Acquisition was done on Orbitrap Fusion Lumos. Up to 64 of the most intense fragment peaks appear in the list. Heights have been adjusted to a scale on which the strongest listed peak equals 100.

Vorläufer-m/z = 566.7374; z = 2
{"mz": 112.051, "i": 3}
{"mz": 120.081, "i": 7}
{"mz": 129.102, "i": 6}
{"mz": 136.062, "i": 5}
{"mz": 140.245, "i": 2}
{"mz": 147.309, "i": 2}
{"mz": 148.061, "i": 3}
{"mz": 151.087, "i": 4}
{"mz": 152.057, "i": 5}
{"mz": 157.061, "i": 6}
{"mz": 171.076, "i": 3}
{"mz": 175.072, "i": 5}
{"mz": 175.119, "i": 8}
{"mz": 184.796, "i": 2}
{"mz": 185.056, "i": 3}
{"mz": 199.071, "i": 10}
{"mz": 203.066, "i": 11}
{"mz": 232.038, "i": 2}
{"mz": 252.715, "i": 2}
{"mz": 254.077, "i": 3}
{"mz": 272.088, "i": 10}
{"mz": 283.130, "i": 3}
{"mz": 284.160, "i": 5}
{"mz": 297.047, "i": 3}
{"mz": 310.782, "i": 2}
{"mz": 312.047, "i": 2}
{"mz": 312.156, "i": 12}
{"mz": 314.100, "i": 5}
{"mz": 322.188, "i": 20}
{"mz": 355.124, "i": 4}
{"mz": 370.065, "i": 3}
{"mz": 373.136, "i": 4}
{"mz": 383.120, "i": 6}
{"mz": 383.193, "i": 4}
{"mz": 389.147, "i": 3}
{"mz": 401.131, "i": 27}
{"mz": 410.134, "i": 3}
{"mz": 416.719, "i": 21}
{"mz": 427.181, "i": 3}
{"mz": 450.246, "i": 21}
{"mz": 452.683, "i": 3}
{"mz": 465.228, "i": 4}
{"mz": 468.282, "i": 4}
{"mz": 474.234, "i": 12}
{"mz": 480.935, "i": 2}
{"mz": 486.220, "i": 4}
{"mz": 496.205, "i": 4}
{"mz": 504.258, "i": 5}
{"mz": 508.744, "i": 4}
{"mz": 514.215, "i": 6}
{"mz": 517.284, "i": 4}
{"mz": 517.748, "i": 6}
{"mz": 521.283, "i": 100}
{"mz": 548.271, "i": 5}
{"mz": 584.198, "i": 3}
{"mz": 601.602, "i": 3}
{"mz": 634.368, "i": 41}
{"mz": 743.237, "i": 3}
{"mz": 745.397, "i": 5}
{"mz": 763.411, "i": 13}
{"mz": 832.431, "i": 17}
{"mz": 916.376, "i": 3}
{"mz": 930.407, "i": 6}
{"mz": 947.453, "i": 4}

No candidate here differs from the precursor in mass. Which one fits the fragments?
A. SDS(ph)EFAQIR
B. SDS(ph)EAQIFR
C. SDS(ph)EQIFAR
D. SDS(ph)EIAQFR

Answer: D
b and y ion matches: 6 for A, 7 for B, 6 for C and 9 for D.

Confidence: 99%
Fragment assignments: 120.08 is imm(F); 175.07 is a2; 175.12 is y1; 185.06 is b2-18; 203.07 is b2; 272.09 is b3-98; 297.05 is int. S(ph)E; 322.19 is y2; 370.07 is b3; 401.13 is b4-98; 410.13 is int. S(ph)EI; 416.72 is y7-98^2; 450.25 is y3; 474.23 is y8-98^2; 504.26 is y4-17; 514.22 is b5-98; 517.75 is parent-98^2; 521.28 is y4; 634.37 is y5; 745.40 is y6-18; 763.41 is y6; 832.43 is y7-98; 930.41 is y7; 947.45 is y8-98